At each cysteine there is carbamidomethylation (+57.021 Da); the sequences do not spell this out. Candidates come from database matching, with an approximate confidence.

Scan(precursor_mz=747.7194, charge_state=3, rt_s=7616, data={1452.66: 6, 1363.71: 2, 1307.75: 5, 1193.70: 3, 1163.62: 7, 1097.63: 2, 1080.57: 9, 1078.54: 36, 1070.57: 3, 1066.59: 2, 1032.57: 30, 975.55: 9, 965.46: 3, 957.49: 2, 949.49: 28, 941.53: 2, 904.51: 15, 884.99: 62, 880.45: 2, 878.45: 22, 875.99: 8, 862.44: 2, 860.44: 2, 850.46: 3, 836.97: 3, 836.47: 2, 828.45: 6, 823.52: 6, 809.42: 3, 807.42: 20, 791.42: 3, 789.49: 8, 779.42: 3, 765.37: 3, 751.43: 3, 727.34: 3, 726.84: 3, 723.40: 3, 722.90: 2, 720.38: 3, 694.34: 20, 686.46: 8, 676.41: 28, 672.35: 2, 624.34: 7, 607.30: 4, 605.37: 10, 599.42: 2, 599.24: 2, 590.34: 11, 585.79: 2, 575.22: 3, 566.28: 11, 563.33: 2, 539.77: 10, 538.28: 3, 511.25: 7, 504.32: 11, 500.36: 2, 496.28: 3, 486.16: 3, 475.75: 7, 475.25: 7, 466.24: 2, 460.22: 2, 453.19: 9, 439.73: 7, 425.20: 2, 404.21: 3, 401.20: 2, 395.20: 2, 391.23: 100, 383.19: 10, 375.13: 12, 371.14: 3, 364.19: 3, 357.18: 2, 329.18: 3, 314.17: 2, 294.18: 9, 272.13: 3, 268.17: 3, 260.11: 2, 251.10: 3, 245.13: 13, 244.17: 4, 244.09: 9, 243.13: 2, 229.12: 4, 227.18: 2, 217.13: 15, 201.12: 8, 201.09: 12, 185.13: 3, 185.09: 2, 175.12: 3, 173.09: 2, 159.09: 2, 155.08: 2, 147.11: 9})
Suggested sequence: SPMHIQLAAEMGADIATIPFK
Conf.: moderate, 70%
Next best: SPMHIQIAAEMGADIATIPFK [very weak, 25%]
The I/L forms fit the peaks equally well.
Observed mass: 2240.136 Da
What each peak is, taking the likeliest candidate:
* 147.11 = y1
* 155.08 = int(AT-H2O)
* 173.09 = int(AT)
* 185.09 = b2
* 185.13 = int(LA)
* 201.09 = int(AE)
* 217.13 = int(PF-CO)
* 229.12 = int(DI)
* 244.09 = int(GAD)
* 245.13 = int(PF)
* 260.11 = int(MGA)
* 272.13 = int(AAE)
* 294.18 = y2
* 357.18 = int(GADI)
* 375.13 = int(MGAD)
* 391.23 = y3
* 395.20 = b7-H2O^2+
* 401.20 = int(DIAT)
* 404.21 = b7^2+
* 425.20 = a4
* 439.73 = b8^2+
* 453.19 = b4
* 466.24 = b9-H2O^2+
* 475.25 = b9^2+
* 475.75 = b9^2+ M+1
* 504.32 = y4
* 538.28 = a5
* 539.77 = b10^2+
* 566.28 = b5
* 605.37 = y5
* 607.30 = int(PMHIQ)
* 676.41 = y6
* 694.34 = b6
* 726.84 = b14^2+
* 727.34 = b14^2+ M+1
* 779.42 = a7
* 789.49 = y7
* 807.42 = b7
* 860.44 = b8-H2O
* 878.45 = b8
* 904.51 = y8
* 949.49 = b9
* 975.55 = y9
* 1032.57 = y10
* 1078.54 = b10
* 1163.62 = y11
* 1363.71 = y13
* 1452.66 = b14
Looks chimeric with: LSNGFEVISYIPGIGHNLQEHSVVLIR/4 at m/z 748.66, with y1 175.12, b2 201.12, y4 500.36, y5 599.42, y6 686.46, y7 823.52, y10 1193.70, y11 1307.75

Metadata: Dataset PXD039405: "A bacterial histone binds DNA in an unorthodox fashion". Sample conditions: organism: Bdellovibrio bacteriovorus; material: cells; extract: whole cell extract; method: Q Exactive, HCD, 120 min gradient. Digestion of the proteins employed trypsin. Precursor fragmentation: HCD.